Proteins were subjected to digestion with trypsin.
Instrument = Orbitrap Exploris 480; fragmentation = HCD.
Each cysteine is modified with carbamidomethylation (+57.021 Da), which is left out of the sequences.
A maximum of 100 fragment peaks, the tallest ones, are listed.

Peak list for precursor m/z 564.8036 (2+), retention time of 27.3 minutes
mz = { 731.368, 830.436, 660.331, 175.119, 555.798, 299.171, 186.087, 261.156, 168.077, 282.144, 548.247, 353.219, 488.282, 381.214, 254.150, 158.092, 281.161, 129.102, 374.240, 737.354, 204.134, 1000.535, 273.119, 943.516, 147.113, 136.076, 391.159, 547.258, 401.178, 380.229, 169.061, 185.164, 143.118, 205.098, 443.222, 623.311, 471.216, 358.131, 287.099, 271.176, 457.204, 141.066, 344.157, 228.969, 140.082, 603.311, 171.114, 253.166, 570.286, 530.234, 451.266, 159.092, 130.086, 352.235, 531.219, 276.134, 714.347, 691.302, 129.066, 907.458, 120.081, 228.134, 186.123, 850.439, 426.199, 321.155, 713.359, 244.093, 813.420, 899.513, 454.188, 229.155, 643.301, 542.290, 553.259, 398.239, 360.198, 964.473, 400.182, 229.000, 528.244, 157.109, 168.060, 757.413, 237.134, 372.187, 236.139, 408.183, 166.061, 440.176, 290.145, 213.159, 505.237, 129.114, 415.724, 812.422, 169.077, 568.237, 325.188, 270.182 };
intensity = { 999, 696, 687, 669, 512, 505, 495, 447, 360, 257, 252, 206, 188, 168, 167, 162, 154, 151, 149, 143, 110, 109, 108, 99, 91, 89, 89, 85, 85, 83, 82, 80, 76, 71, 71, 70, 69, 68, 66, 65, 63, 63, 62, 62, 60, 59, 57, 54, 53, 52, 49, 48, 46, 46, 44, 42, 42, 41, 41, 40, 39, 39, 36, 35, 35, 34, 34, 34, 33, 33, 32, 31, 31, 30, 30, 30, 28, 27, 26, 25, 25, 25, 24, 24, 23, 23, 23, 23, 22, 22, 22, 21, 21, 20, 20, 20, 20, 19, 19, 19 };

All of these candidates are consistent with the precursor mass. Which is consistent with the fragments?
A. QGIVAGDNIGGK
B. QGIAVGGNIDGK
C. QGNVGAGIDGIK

A fits best. Matched b and y ions per candidate: 15 for A, 10 for B and 4 for C.

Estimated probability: 0.99
Peak assignments: 129.066 = int AG; 129.102 = y1-H2O; 130.086 = y1-NH3; 143.118 = int GI-CO; 147.113 = y1; 158.092 = a2; 168.077 = b2-H2O; 169.061 = b2-NH3; 171.114 = int GI; 185.164 = int IV-CO; 186.087 = b2; 186.123 = y2-H2O; 204.134 = y2; 213.159 = int IV; 228.134 = int NI; 244.093 = int AGD; 261.156 = y3; 270.182 = int GIV; 271.176 = a3; 281.161 = b3-H2O; 282.144 = b3-NH3; 287.099 = int GDN; 299.171 = b3; 374.240 = y4; 380.229 = b4-H2O; 381.214 = b4-NH3; 398.239 = b4; 400.182 = int GDNI; 415.724 = y9^2; 451.266 = b5-H2O; 488.282 = y5; 555.798 = precursor-H2O^2; 603.311 = y6; 623.311 = b7-H2O; 643.301 = y7-NH3; 660.331 = y7; 713.359 = y8-H2O; 714.347 = y8-NH3; 731.368 = y8; 737.354 = b8-H2O; 812.422 = y9-H2O; 830.436 = y9; 850.439 = b9-H2O; 907.458 = b10-H2O; 943.516 = y10; 1000.535 = y11